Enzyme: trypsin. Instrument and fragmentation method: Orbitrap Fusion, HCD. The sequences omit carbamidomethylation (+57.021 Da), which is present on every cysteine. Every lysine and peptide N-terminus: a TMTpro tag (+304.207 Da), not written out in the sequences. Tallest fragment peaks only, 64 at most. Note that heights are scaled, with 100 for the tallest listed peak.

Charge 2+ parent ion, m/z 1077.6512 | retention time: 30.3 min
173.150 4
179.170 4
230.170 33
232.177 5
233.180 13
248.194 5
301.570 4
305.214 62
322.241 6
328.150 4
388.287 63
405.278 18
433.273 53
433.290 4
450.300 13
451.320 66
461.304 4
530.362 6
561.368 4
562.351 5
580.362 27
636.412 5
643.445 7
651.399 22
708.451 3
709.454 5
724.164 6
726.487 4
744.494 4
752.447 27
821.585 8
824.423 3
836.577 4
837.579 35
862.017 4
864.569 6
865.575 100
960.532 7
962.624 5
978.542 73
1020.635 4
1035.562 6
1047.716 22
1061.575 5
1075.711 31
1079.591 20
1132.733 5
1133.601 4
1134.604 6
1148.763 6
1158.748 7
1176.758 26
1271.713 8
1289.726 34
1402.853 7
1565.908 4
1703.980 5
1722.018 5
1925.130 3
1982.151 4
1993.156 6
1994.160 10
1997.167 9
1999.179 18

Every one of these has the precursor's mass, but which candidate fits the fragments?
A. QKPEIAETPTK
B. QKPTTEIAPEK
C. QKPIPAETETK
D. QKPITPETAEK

Choose D, QKPITPETAEK.

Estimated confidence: 99%
Ion assignments:
y1: 451.320
y2: 580.362
y3: 651.399
y4: 752.447
y6: 978.542
y7: 1079.591
y9: 1289.726
y10: 1722.018
b1: 433.273
b2: 865.575
b3: 962.624
b4: 1075.711
b5: 1176.758
b7: 1402.853
b10: 1703.980
y2-18: 562.351
y6-18: 960.532
y7-18: 1061.575
y9-18: 1271.713
b5-18: 1158.748
a1: 405.278
a2: 837.579
a4: 1047.716
a5: 1148.763
int TPE: 328.150
int KP: 530.362
int KPI: 643.445
int KPIT: 744.494
whole tag: 305.214